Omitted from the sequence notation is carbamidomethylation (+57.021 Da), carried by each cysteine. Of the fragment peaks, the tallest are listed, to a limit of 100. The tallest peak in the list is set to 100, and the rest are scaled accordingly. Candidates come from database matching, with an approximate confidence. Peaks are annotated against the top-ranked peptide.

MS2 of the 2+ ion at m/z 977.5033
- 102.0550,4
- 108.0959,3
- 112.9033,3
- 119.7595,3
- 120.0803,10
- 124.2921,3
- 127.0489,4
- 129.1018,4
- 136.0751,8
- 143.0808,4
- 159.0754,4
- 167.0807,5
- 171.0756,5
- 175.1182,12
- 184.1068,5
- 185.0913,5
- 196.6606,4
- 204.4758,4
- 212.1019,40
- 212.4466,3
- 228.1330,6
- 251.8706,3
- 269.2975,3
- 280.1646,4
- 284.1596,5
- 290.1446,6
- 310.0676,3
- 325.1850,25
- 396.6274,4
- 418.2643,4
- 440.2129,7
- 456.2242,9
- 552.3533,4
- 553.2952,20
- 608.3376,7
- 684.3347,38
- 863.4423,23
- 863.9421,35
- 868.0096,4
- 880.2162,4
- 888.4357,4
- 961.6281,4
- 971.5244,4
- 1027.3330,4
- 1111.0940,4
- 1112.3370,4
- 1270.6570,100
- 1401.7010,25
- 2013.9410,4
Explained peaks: 175.1182 (y1), 290.1446 (y2), 888.4357 (y7), 1270.6570 (y11), 1401.7010 (y12), 863.4423 (y15^2), 440.2129 (b4), 553.2952 (b5), 684.3347 (b6), 167.0807 (internal PS-H2O), 184.1068 (internal PN-CO), 185.0913 (internal PS), 212.1019 (internal PN), 228.1330 (internal NL), 284.1596 (internal PSV), 325.1850 (internal PNL), 456.2242 (internal PNLM), 102.0550 (Imm-E), 863.9421 (y15^2 iso1)
Proposed sequence: LDPNLMPSVVQVIEEDR (very likely)
Modified residues: none; Elemental formula: C84H140N22O29S; Precursor error: +2.2 ppm; Share of listed intensity explained: 75%; Observed mass: 1952.992 Da

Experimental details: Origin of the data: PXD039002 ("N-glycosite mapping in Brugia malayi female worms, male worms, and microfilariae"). Organism(s): Brugia malayi. Sample details: material: whole worms; time: adult male; treatment: PNGase F deglycosylation in 18O water; extract: total tryptic peptides (no enrichment). Enzyme: trypsin. Source instrument: Q Exactive.